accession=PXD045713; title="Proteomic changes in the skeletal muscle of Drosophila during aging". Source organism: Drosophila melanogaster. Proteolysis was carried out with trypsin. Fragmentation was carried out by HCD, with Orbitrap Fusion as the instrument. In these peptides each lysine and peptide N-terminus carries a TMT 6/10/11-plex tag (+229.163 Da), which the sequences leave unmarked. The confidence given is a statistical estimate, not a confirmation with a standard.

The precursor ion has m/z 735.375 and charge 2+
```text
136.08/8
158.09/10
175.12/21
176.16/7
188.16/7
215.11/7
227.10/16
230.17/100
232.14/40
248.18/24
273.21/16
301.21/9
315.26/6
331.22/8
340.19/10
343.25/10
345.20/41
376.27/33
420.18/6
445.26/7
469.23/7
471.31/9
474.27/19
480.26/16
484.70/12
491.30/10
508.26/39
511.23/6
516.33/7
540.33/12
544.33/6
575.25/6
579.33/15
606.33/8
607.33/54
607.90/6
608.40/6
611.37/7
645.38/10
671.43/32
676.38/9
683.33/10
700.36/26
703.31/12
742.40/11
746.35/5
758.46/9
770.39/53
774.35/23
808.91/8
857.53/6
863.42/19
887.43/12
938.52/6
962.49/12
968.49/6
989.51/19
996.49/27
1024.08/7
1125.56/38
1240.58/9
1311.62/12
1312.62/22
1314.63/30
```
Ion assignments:
ion	m/z
y1 +R	175.12
y2 +G	232.14
y4 +IE	474.27
y6 +PE	700.36
y7 +Y	863.42
y8 +V	962.49
y9 +Y	1125.56
b1 +D	345.20
b2 +Y	508.26
b3 +V	607.33
b4 +Y	770.39
b6 +PE	996.49
y1-NH3	158.09
y2-NH3	215.11
y6-NH3	683.33
a2	480.26
a3	579.33
a4	742.40
a6	968.49
PE internal	227.10
PEI internal	340.19
PEIE internal	469.23
Imm-Y	136.08
cleaved tag	230.17
Candidate sequences:
1. DYVYPEIEGR: 0.99
Modified residues: only the fixed ones
Calculated mass: 1468.7401 Da
Backbone bonds with an ion: 7 of 9
Protein: 5'-nucleotidase (NT5E-2, Q8SZY4)
Observed mass: 1468.735 Da